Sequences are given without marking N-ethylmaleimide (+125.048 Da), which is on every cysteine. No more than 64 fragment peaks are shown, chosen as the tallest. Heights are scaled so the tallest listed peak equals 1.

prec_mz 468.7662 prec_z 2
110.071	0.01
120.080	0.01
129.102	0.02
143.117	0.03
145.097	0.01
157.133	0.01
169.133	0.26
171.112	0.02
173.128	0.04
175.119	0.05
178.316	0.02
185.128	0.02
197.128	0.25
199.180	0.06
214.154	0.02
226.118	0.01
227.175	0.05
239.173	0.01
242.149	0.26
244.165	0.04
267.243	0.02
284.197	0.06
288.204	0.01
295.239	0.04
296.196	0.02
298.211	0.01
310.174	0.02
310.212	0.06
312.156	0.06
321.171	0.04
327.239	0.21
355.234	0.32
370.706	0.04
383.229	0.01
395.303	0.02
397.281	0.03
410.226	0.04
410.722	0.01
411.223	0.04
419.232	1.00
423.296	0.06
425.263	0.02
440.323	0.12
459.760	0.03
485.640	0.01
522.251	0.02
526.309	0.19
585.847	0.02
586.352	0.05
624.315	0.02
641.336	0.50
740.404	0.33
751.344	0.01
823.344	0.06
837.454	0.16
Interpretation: VPVDTHIR, very high, 99%
PTMs: none
Share of listed intensity explained: 64%
Protein's organism: Rhodotorula toruloides
Precursor neutral mass: 935.518 Da
Specificity: one end was not made by the enzyme
Labelled peaks: 419.232 y7 2+; 641.336 y5; 740.404 y6; 169.133 a2; 197.128 b2; 526.309 y4; 837.454 y7; 312.156 int. PVD; 175.119 y1; 410.226 y7-H2O 2+; 321.171 y5 2+; 370.706 y6 2+; 411.223 b4; 459.760 prec-H2O 2+; 425.263 y3; 296.196 b3; 624.315 y5-NH3; 110.071 imm(H); 383.229 a4; 288.204 y2; 410.722 y7-NH3 2+

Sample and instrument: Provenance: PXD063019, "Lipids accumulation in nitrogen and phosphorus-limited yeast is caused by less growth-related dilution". The study's record names Yarrowia lipolytica and Rhodotorula toruloides. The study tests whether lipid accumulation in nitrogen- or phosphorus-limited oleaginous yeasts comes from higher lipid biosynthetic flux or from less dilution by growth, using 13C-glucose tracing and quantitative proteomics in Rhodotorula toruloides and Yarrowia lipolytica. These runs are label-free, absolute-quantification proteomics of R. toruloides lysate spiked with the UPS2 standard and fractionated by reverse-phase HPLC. Sample conditions: strain: IFO0880; material: cells; method: label-free data-dependent acquisition, Orbitrap Fusion Lumos. Enzymatic digestion was performed using trypsin. Tandem mass spectra were obtained by HCD.